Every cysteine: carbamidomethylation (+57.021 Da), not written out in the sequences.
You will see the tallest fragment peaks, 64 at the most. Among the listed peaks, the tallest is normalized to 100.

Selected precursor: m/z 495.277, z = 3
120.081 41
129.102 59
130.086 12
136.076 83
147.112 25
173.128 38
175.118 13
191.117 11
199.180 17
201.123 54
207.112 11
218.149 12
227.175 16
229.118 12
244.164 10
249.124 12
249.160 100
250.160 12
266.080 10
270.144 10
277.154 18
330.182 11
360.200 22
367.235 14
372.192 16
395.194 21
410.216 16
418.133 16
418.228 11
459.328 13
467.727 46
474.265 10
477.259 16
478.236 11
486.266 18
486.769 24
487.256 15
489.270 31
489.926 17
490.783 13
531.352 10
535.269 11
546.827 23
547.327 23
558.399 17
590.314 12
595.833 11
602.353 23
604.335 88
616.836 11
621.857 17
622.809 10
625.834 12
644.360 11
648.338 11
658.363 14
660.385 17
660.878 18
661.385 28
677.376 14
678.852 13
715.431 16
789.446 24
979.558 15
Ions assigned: 129.102 [y_1-H2O], 130.086 [y_1-NH3], 136.076 [Imm-Y], 147.112 [y_1], 201.123 [y_2-NH3], 218.149 [y_2], 249.160 [a_2], 277.154 [b_2], 459.328 [y_4], 487.256 [b_4-H2O], 489.270 [precursor-H2O+++], 546.827 [y_10++], 547.327 [y_10++ M+1], 558.399 [y_5], 604.335 [y_11++], 660.878 [y_12++], 661.385 [y_12++ M+1], 979.558 [y_9]
Candidates:
1) YIDLGNSYVLKAK | secure, 99%
Modified residues: none
Monoisotopic mass: 1482.8082 Da
Bonds covered: 8 of 12
Precursor neutral mass: 1482.809 Da

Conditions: Sample details: run type: standard. Fragmentation mode: HCD. Sample: chemically synthesised peptides.